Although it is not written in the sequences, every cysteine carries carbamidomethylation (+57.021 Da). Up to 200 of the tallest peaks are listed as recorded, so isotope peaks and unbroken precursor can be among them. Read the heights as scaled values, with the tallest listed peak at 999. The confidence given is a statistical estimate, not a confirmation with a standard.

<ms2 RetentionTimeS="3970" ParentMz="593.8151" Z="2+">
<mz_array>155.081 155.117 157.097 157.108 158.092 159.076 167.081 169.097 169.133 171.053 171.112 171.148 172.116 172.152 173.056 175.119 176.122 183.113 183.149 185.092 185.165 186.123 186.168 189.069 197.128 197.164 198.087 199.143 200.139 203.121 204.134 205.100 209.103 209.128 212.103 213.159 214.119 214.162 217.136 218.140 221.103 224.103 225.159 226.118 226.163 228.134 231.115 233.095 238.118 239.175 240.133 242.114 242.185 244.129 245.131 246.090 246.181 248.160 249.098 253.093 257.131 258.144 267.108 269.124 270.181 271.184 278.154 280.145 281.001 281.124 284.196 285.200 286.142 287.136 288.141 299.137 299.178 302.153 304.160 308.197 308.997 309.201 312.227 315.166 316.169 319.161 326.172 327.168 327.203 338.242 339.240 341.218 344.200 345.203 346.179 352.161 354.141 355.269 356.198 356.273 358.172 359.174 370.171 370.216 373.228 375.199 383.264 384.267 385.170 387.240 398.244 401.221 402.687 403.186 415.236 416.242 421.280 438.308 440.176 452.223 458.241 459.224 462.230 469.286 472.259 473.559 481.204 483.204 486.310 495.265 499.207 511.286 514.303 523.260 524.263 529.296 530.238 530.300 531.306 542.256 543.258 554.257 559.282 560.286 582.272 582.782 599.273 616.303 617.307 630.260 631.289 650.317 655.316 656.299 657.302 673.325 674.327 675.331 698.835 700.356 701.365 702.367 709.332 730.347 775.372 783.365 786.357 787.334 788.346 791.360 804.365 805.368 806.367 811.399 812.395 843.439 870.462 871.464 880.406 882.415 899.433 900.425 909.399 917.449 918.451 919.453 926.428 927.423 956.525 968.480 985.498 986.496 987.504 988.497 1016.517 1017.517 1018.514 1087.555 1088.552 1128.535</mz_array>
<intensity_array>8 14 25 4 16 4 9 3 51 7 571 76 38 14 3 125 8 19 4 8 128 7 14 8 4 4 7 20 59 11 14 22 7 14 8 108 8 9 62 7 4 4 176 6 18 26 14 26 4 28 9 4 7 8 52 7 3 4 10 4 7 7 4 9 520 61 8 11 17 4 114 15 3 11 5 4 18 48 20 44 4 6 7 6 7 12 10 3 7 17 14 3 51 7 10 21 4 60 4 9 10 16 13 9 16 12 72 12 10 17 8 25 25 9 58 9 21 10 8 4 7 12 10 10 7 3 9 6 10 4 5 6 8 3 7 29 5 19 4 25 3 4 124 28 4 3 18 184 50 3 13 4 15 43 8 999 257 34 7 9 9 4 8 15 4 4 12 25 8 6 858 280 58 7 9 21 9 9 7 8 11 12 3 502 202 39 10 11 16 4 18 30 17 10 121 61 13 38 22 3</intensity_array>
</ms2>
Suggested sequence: VAVLMGGPSAER - very high, 99%
Modifications: none | Mass error: -1.6 ppm | Explained intensity: 81% | Bonds covered: 11 of 11 | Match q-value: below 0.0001 | From protein: D-alanine--D-alanine ligase (ddl, Q5LU57) | Location: 11-22 | Organism: Ruegeria pomeroyi | Neutral mass: 1185.616 Da | Order taken from the database: none
Explained peaks: 673.325 is y7 | 804.365 is y8 | 171.112 is b2 | 270.181 is b3 | 917.449 is y9 | 805.368 is y8 M+1 | 674.327 is y7 M+1 | 918.451 is y9 M+1 | 616.303 is y6 | 185.165 is int(VL-CO) | 175.119 is y1 | 559.282 is y5 | 1016.517 is y10 | 284.196 is int(AVL) | 213.159 is int(VL) | 383.264 is b4 | 217.136 is int(LM-CO) | 271.184 is b3 M+1 | 1017.517 is y10 M+1 | 355.269 is a4 | 806.367 is y8 M+2 | 415.236 is int(AVLM) | 245.131 is int(LM) | 344.200 is int(VLM) | 617.307 is y6 M+1 | 302.153 is int(LMG) | 656.299 is y7-NH3 | 919.453 is y9 M+2 | 172.116 is b2 M+1 | 1087.555 is y11 | 675.331 is y7 M+2 | 560.286 is y5 M+1 | 401.221 is int(VLMG) | 157.097 is int(PS-CO) | 787.334 is y8-NH3 | 542.256 is y5-NH3 | 402.687 is y8^2 | 1088.552 is y11 M+1 | 304.160 is y2 | 599.273 is y6-NH3 | 158.092 is y1-NH3 | 359.174 is int(LMGG) | 655.316 is y7-H2O | 285.200 is int(AVL) M+1 | 186.168 is int(VL-CO) M+1 | 1018.514 is y10 M+2 | 459.224 is y9^2 | 375.199 is y3 | 384.267 is b4 M+1 | 900.425 is y9-NH3 | 786.357 is y8-H2O | 899.433 is y9-H2O | 287.136 is y2-NH3 | 462.230 is y4 | 385.170 is int(PSAE) | 358.172 is y3-NH3 | 486.310 is a5 | 356.273 is a4 M+1 | 167.081 is int(PS-H2O) | 214.162 is int(VL) M+1 | 416.242 is int(AVLM) M+1 | 403.186 is y8^2 M+1 | 657.302 is y7-NH3 M+1 | 185.092 is int(PS) | 155.081 is int(GP) | 514.303 is b5 | 212.103 is int(GGP) | 189.069 is int(MG) | 176.122 is y1 M+1 | 345.203 is int(VLM) M+1 | 246.090 is int(MGG) | 218.140 is int(LM-CO) M+1 | 242.185 is a3 | 288.141 is y2-NH3 M+1 | 157.108 is y1-H2O | 224.103 is int(GPS-H2O) | 159.076 is int(SA) | 242.114 is int(GPS) | 543.258 is y5-NH3 M+1

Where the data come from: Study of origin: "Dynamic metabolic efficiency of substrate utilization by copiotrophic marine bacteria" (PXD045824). Species listed for the study: Alteromonas macleodii and Ruegeria pomeroyi DSS-3. Sample conditions: strain: DSS-3; material: cells; medium: acetate. The sample was digested using trypsin. For these measurements the instrument was Orbitrap Fusion.